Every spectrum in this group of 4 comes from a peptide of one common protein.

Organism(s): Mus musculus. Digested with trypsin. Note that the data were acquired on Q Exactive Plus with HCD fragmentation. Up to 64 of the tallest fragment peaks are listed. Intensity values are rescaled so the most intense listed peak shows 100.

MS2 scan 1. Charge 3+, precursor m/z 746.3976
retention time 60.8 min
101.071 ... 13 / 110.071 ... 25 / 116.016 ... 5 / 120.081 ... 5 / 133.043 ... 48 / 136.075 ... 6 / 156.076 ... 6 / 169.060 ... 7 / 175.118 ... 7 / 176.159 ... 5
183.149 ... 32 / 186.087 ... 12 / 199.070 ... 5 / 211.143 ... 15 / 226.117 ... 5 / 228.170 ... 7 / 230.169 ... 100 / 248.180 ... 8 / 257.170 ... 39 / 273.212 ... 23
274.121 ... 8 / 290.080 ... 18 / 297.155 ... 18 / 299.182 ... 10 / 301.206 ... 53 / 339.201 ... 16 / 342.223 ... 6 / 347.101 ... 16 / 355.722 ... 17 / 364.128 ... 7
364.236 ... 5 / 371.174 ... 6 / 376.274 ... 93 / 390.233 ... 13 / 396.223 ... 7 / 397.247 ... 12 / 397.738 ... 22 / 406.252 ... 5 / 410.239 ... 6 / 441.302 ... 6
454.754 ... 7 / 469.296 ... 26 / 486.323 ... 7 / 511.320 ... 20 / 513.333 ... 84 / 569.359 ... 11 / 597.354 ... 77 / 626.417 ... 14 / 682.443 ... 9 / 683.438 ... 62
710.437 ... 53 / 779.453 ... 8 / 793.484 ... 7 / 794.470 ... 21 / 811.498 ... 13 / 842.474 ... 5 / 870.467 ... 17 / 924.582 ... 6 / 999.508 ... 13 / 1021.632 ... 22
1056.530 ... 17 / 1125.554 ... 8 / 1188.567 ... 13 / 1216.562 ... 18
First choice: (+229.16)-APAQLC(+57.02)EGC(+57.02)PLQGLHK(+229.16)
Assignment confidence: 99%
Other contenders: none in contention
Labelled peaks: 101.071 = imm Q, 110.071 = imm H, 133.043 = imm C(cam), 183.149 = internal-PL-CO, 186.087 = internal-QG, 211.143 = internal-PL, 230.169 = intact tag, 257.170 = y2^2+, 273.212 = a1, 274.121 = internal-LC(+57.02), 290.080 = internal-C(+57.02)E, 297.155 = internal-PAQ, 301.206 = b1, 339.201 = internal-PLQ, 342.223 = y4^2+, 347.101 = internal-C(+57.02)EG, 371.174 = internal-C(+57.02)PL, 376.274 = y1, 396.223 = internal-PLQG, 397.738 = y5-NH3^2+, 406.252 = y5^2+, 410.239 = internal-PAQL, 441.302 = a3, 469.296 = b3, 511.320 = y7^2+, 513.333 = y2, 569.359 = a4, 597.354 = b4, 626.417 = y3, 682.443 = a5, 683.438 = y4, 710.437 = b5, 794.470 = y5-NH3, 811.498 = y5, 842.474 = a6, 870.467 = b6, 924.582 = y6, 999.508 = b7, 1021.632 = y7, 1056.530 = b8, 1188.567 = a9, 1216.562 = b9

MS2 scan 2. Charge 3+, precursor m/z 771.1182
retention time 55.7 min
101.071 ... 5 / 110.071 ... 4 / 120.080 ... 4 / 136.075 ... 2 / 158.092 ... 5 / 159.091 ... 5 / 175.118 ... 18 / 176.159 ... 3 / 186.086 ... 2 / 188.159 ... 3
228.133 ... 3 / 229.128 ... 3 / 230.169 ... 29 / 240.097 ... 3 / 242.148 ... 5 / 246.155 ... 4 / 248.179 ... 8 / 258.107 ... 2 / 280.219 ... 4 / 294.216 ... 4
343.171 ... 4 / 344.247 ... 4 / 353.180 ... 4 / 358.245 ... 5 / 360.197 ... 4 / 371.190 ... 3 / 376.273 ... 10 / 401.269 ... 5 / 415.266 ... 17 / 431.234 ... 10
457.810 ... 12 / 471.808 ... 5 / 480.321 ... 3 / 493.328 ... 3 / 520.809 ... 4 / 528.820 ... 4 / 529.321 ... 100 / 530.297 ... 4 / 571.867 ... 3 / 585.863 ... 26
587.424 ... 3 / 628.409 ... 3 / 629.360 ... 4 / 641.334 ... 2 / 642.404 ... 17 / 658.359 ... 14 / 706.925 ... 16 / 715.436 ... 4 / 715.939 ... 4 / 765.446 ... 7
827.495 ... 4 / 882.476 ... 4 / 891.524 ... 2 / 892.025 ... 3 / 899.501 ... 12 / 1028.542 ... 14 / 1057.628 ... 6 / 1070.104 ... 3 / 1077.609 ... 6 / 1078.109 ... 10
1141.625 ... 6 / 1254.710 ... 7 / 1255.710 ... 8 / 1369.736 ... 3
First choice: (+229.16)-K(+229.16)QNLDLLEQLQVANAR
Assignment confidence: 99%
Other contenders: none in contention
Labelled peaks: 101.071 = imm Q, 158.092 = y1-NH3, 175.118 = y1, 186.086 = internal-AN, 228.133 = internal-NL, 229.128 = y2-NH3, 230.169 = intact tag, 240.097 = internal-EQ-H2O, 242.148 = internal-QL, 246.155 = y2, 258.107 = internal-EQ, 294.216 = b1^2+, 343.171 = y3-NH3, 353.180 = internal-LEQ-H2O, 358.245 = b2^2+, 360.197 = y3, 371.190 = internal-LEQ, 415.266 = b3^2+, 431.234 = y4, 471.808 = b4^2+, 520.809 = b5-NH3^2+, 529.321 = b5^2+, 530.297 = y5, 585.863 = b6^2+, 587.424 = b1, 641.334 = y6-NH3, 642.404 = b7^2+, 658.359 = y6, 706.925 = b8^2+, 765.446 = prec-NH3^3+, 827.495 = b10^2+, 882.476 = y8-NH3, 891.524 = b11^2+, 892.025 = b11^2+ iso1, 899.501 = y8, 1028.542 = y9, 1057.628 = b5, 1141.625 = y10, 1254.710 = y11, 1255.710 = y11 iso1, 1369.736 = y12

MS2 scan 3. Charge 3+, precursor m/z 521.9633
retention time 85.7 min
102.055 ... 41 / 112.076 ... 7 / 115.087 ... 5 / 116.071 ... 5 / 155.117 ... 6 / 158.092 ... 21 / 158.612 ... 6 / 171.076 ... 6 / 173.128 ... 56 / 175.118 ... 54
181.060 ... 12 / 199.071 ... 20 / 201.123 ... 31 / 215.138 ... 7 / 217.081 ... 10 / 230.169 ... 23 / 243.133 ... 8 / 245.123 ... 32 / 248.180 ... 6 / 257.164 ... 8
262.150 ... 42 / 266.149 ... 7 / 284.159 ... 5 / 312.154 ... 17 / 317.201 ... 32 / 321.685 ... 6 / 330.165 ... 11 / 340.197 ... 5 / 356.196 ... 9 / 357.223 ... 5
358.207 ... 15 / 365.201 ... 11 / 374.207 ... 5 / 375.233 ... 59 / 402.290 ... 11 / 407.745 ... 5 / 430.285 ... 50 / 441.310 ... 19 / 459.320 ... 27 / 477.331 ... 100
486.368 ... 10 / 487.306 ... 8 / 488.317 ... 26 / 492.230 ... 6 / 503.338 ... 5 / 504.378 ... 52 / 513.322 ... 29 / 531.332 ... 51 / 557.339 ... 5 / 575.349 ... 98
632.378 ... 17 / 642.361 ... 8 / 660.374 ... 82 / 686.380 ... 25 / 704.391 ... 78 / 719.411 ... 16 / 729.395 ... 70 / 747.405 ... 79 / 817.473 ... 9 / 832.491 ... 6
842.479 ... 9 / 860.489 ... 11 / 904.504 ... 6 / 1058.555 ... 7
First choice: (+229.16)-SLTESLESILSR
Assignment confidence: 99%
Other contenders: none in contention
Labelled peaks: 102.055 = imm E, 158.092 = y1-NH3, 173.128 = internal-SL-CO, 175.118 = y1, 199.071 = internal-ES-H2O, 201.123 = internal-SL, 215.138 = internal-LT, 217.081 = internal-ES, 230.169 = intact tag, 243.133 = internal-LE, 245.123 = y2-NH3, 262.150 = y2, 312.154 = internal-ESL-H2O, 317.201 = b1, 330.165 = internal-ESL, 357.223 = y3-H2O, 358.207 = y3-NH3, 375.233 = y3, 402.290 = a2, 430.285 = b2, 488.317 = y4, 503.338 = a3, 513.322 = b3-H2O, 531.332 = b3, 557.339 = y5-H2O, 575.349 = y5, 632.378 = a4, 642.361 = b4-H2O, 660.374 = b4, 686.380 = y6-H2O, 704.391 = y6, 719.411 = a5, 729.395 = b5-H2O, 747.405 = b5, 817.473 = y7, 832.491 = a6, 842.479 = b6-H2O, 860.489 = b6, 904.504 = y8, 1058.555 = b8-H2O

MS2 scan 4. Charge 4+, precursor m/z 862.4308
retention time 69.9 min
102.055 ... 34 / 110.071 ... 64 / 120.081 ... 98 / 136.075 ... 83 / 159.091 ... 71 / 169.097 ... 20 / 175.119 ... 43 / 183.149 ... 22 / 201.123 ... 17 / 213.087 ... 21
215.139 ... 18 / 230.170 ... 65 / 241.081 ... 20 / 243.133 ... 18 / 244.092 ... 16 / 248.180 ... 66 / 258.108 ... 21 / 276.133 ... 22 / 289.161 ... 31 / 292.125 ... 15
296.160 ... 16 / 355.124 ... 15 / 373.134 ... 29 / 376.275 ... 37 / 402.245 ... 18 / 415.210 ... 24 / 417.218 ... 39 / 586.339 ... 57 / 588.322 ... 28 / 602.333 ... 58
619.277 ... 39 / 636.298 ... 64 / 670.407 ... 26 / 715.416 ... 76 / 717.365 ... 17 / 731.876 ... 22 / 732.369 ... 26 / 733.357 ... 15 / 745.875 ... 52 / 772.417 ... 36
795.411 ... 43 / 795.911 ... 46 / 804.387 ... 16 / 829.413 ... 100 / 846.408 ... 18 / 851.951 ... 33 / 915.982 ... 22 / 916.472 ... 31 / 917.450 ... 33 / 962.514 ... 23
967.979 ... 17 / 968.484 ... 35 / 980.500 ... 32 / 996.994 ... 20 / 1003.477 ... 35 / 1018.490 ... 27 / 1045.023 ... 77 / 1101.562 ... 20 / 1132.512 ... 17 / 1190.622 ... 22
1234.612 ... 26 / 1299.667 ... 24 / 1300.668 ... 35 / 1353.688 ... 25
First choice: (+229.16)-QLQAYEVEYHVLQEELIESSPLSDNQR
Assignment confidence: 99%
Other contenders: none in contention
Labelled peaks: 102.055 = imm E, 110.071 = imm H, 136.075 = imm Y, 175.119 = y1, 201.123 = internal-LS, 215.139 = internal-EL-CO, 230.170 = intact tag, 243.133 = internal-EL, 258.108 = internal-QE, 415.210 = y7^2+, 417.218 = y3, 619.277 = y5, 670.407 = b4, 745.875 = b10^2+, 795.411 = b11^2+, 795.911 = b11^2+ iso1, 829.413 = y7, 851.951 = b12^2+, 915.982 = b13^2+, 962.514 = b6, 980.500 = b14^2+, 1003.477 = y9, 1045.023 = b15^2+, 1101.562 = b16^2+, 1132.512 = y10, 1190.622 = b8, 1353.688 = b9

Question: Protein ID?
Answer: TBC1 domain family member 1 (Tbc1d1, Q60949).

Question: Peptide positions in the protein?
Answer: APAQLCEGCPLQGLHK (376-391), SLTESLESILSR (497-508), QLQAYEVEYHVLQEELIESSPLSDNQR (1140-1166), KQNLDLLEQLQVANAR (1179-1194).

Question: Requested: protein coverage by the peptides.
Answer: Covered residues: 71/1255 (6%).